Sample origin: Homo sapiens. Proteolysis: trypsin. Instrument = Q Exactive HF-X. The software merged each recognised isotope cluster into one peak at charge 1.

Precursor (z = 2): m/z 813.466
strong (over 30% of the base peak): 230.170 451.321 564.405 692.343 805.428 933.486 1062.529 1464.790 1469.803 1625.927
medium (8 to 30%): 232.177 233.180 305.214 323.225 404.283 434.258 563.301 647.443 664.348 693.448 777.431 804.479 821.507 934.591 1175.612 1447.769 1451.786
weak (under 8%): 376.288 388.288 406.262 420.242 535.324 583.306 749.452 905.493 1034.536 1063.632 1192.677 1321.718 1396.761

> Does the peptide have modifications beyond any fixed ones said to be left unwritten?
Yes, it carries a TMTpro tag on the N-terminus and a TMTpro tag on K8.

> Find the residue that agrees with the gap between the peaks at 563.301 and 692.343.
The peaks are 129.042 apart, matching glutamate (E) with residue mass 129.043.

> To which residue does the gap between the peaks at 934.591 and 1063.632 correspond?
The residue mass of glutamate (E) is 129.043, which matches the gap of 129.041.

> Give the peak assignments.
451.32 y1, 564.41 y2, 693.45 y3, 821.51 y4, 934.59 y5, 1063.63 y6, 1192.68 y7, 434.26 b1, 563.30 b2, 692.34 b3, 805.43 b4, 933.49 b5, 1062.53 b6, 1175.61 b7, 804.48 y4-NH3, 406.26 a1, 664.35 a3, 777.43 a4, 905.49 a5, 1034.54 a6, 1625.93 prec, 305.21 whole tag

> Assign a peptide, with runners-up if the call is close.
[+304.2071]-EEEIQELK[+304.2071] 99%

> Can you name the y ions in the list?
y1, y2, y3, y4, y5, y6 and y7.

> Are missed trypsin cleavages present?
Count: 0.

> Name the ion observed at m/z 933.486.
The peak at m/z 933.486 is the ion b5, which here means the first 5 residues (EEEIQ), charge 1+.